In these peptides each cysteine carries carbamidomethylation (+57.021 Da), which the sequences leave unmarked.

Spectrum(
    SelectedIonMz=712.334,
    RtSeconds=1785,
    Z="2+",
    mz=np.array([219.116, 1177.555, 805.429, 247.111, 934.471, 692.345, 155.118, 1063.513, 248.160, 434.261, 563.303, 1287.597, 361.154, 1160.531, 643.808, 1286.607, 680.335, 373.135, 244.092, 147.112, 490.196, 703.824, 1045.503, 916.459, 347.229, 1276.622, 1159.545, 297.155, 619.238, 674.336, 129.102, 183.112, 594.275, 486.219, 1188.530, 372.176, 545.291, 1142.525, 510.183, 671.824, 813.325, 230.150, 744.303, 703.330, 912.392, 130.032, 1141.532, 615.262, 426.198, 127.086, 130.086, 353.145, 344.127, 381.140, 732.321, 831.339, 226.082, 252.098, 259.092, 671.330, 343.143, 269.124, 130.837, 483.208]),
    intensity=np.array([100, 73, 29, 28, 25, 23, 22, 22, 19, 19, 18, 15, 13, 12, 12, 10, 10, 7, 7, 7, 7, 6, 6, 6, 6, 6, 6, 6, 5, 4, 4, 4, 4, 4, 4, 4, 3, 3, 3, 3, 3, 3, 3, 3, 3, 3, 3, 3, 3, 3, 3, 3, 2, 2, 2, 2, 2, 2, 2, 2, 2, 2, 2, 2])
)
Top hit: M[Oxidation]VNEELEESVTK
Conf.: confident
Other contenders: none
Modified residues: oxidation on M1 | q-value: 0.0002 | Neutral mass: 1422.653 Da
Annotation:
y1-H2O 129.102
y1-NH3 130.086
y1 147.112
b2-CH4SO 183.112
a2 219.116
int(NE-H2O) 226.082
y2-H2O 230.150
int(NE) 244.092
b2 247.111
y2 248.160
int(EE) 259.092
b3-CH4SO 297.155
b3-H2O 343.143
b3-NH3 344.127
y3 347.229
b3 361.154
int(EEL) 372.176
int(NEE) 373.135
b4-CH4SO 426.198
y4 434.261
int(NEEL) 486.219
b4 490.196
y5-H2O 545.291
y5 563.303
b5 619.238
y6-H2O 674.336
precursor-CH4SO^2 680.335
y6 692.345
precursor-H2O^2 703.330
precursor-NH3^2 703.824
b6 732.321
y7 805.429
y8-H2O 916.459
y8 934.471
y9-H2O 1045.503
y9 1063.513
y10-H2O 1159.545
y10-NH3 1160.531
y10 1177.555
y11 1276.622

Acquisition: In terms of species, the sample is from Prevotella intermedia ATCC 25611 = DSM 20706. Conditions of this sample: strain: ATCC 25611; medium: brain-heart infusion and tryptic soy broth with hemin, vitamin K and cysteine; time: 24 h growth. Protease for the digest: trypsin. Fragmentation: HCD; instrument: Orbitrap Fusion Lumos.